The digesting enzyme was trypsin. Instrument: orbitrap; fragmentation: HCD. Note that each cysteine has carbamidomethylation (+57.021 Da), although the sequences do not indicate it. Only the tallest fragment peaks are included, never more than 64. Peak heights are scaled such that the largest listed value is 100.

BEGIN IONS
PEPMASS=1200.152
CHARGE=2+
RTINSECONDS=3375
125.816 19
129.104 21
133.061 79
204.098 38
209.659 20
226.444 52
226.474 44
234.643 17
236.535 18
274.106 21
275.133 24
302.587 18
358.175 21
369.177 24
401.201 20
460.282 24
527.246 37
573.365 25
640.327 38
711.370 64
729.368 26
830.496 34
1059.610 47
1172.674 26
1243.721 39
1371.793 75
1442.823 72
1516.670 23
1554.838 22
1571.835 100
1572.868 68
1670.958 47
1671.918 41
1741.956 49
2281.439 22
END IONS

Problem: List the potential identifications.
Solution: DGTITGLAVEAGAAITQGTVIAEIK (confidence 90%); else DGTITGLAVEAGAAITQGTVLAEIK (confidence 10%)

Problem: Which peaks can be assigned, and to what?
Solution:
m/z 129.104: y_1-H2O
m/z 274.106: b_3
m/z 369.177: b_4-H2O
m/z 460.282: y_4
m/z 527.246: b_6-H2O
m/z 573.365: y_5
m/z 640.327: b_7-H2O
m/z 711.370: b_8-H2O
m/z 729.368: b_8
m/z 830.496: y_8
m/z 1059.610: y_10
m/z 1172.674: y_11
m/z 1243.721: y_12
m/z 1371.793: y_14
m/z 1442.823: y_15
m/z 1554.838: y_16-NH3
m/z 1571.835: y_16
m/z 1670.958: y_17
m/z 1741.956: y_18

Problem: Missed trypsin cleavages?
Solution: The peptide contains none.

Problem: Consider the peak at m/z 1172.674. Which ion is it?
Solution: The signal at m/z 1172.674 is annotated y_11: the last 11 residues (ITQGTVIAEIK), charge 1+.